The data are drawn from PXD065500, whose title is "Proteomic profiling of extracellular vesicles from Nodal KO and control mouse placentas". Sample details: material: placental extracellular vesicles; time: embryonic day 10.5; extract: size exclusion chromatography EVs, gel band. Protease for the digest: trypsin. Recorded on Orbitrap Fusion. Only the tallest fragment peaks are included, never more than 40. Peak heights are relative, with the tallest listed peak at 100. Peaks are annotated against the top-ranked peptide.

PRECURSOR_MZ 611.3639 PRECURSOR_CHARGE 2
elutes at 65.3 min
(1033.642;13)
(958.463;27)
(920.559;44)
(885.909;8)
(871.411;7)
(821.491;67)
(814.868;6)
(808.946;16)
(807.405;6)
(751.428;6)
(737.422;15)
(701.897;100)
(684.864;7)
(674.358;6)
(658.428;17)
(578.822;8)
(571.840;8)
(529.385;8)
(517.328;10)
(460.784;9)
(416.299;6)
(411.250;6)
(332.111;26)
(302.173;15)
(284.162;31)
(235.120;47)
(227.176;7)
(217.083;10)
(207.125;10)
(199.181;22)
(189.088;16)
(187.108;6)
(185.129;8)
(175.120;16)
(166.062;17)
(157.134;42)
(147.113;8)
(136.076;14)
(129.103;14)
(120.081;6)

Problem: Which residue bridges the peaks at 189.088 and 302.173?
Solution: The residue mass of leucine or isoleucine (L/I) is 113.084, which matches the gap of 113.085.

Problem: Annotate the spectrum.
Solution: y1 +R at 175.120, y3 +LK at 416.299, y4 +I at 529.385, y5 +E at 658.428, y6 +Y at 821.491, y6^2 at 411.250, y7 +V at 920.559, y7^2 at 460.784, y8 +I at 1033.642, y8^2 at 517.328, b2 +ST at 189.088, b3 +I at 302.173, b3-H2O at 284.162, imm(Y) at 136.076

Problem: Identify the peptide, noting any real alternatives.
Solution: {"STIVYEILKR": 0.99}

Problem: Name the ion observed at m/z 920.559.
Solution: The peak at m/z 920.559 belongs to y7, i.e. the last 7 residues (VYEILKR), charge 1+.

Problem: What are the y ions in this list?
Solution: y1, y3, y4, y5, y6, y7 and y8.

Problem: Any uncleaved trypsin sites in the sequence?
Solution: 1, after K9.